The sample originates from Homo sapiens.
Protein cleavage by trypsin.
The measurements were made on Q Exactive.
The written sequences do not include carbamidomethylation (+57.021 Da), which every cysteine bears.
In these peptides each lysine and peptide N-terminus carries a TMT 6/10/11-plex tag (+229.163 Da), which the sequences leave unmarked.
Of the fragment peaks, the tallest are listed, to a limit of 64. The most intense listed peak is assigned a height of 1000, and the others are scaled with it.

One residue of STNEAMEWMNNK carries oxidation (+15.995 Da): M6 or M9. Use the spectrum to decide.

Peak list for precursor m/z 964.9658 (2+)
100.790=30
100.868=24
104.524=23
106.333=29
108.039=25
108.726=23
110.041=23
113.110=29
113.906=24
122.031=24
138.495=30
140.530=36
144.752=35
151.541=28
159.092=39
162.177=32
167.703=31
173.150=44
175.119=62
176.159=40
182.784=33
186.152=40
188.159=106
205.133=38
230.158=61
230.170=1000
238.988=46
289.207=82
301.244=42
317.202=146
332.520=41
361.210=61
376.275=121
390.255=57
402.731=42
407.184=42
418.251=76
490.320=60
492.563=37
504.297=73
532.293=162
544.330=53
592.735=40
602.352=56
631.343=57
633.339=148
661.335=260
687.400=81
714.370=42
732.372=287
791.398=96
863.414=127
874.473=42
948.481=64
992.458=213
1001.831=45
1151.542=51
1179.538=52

Site assignment: M9 (STNEAMEWM[+15.9949]NNK). The site that agrees with b6 at 863.414 and b7 at 992.458 is M9 and not M6.

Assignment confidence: 99%
Ions assigned: Imm-W = 159.092, tag ion = 230.170, a1 = 289.207, b1 = 317.202, y1 = 376.275, a2 = 390.255, b2 = 418.251, y2 = 490.320, a3 = 504.297, b3 = 532.293, a4 = 633.339, b4 = 661.335, y4-CH4SO = 687.400, b5 = 732.372, b6 = 863.414, b7 = 992.458, y7-H2O = 1179.538